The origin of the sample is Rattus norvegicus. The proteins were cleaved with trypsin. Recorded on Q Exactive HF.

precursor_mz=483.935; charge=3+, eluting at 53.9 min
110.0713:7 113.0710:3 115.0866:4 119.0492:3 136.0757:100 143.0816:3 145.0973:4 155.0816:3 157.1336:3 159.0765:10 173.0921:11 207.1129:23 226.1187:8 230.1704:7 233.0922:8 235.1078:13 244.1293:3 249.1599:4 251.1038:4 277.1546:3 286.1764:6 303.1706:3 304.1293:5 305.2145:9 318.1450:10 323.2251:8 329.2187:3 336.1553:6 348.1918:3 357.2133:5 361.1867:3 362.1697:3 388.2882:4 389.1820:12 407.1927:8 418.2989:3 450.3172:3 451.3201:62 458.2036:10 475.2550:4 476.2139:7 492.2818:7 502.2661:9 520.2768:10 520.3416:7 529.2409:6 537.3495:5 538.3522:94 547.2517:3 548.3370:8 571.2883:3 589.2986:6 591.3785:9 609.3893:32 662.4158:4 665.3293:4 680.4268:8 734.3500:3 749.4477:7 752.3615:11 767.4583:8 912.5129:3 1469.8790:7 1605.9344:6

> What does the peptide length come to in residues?
11 residues.

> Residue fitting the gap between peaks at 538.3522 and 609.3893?
Difference 71.0371, in line with alanine (A) (residue mass 71.0371).

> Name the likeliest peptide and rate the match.
YATALYSAASK[TMTpro]
Reliability: very high

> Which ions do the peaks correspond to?
451.3201: y1, 538.3522: y2, 609.3893: y3, 680.4268: y4, 767.4583: y5, 235.1078: b2, 336.1553: b3, 407.1927: b4, 520.2768: b5, 520.3416: y2-H2O, 591.3785: y3-H2O, 662.4158: y4-H2O, 749.4477: y5-H2O, 912.5129: y6-H2O, 318.1450: b3-H2O, 389.1820: b4-H2O, 502.2661: b5-H2O, 665.3293: b6-H2O, 752.3615: b7-H2O, 207.1129: a2, 492.2818: a5, 115.0866: int AA-CO, 143.0816: int AA, 145.0973: int AT-CO, 155.0816: int AT-H2O, 159.0765: int SA, 173.0921: int AT, 226.1187: int ATA-H2O, 233.0922: int YS-H2O, 244.1293: int ATA, 249.1599: int LY-CO, 251.1038: int YS, 277.1546: int LY, 286.1764: int TAL, 348.1918: int ALY, 357.2133: int ATAL, 136.0757: imm(Y), 305.2145: cleaved tag